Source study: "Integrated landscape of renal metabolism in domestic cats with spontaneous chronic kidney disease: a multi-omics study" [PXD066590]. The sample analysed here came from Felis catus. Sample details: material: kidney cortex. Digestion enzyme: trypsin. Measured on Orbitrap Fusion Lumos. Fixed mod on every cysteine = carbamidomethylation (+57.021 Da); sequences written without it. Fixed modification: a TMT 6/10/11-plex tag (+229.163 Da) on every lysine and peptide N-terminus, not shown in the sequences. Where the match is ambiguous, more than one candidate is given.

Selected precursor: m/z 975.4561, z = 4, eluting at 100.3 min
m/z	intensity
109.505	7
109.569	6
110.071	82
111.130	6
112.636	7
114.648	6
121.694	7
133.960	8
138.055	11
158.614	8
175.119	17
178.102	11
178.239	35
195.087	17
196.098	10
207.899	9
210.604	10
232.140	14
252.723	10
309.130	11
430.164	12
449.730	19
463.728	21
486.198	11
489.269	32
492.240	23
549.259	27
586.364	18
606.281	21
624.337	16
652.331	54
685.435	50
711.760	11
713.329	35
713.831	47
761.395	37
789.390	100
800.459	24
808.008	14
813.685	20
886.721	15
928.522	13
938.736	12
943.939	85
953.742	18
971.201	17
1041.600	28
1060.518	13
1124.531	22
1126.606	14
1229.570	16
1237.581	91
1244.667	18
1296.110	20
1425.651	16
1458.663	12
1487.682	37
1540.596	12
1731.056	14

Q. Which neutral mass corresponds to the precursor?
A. It is 3897.795 Da, since (m/z − 1.00728) × 4 gives that value.

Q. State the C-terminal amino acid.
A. Arginine, written R.

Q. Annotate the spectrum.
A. 110.071 is Imm-H; 175.119 is y(1); 195.087 is HG internal; 232.140 is y(2); 309.130 is HGN internal; 463.728 is b(5) 2+; 489.269 is b(2); 492.240 is b(6) 2+; 549.259 is b(7) 2+; 586.364 is y(5); 606.281 is b(8) 2+; 624.337 is a(3); 652.331 is b(3); 685.435 is y(6); 713.329 is b(10) 2+; 713.831 is b(10) 2+ isotope; 761.395 is a(4); 789.390 is b(4); 800.459 is y(7); 928.522 is y(8); 971.201 is prec-NH3 4+; 1041.600 is y(9); 1124.531 is y(19) 2+; 1237.581 is y(21) 2+; 1425.651 is b(10); 1458.663 is y(25) 2+

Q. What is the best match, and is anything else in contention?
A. VCYHHGNNVDPEERDCPEAFSDIQDVQILGR
Probability: 0.99

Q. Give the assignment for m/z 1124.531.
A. The m/z 1124.531 peak is y(19) 2+, meaning the last 19 residues (ERDCPEAFSDIQDVQILGR), charge 2+.

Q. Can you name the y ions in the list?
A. y1, y2, y5, y6, y7, y8, y9, y19, y21 and y25.

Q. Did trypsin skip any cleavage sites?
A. 1, located after R14.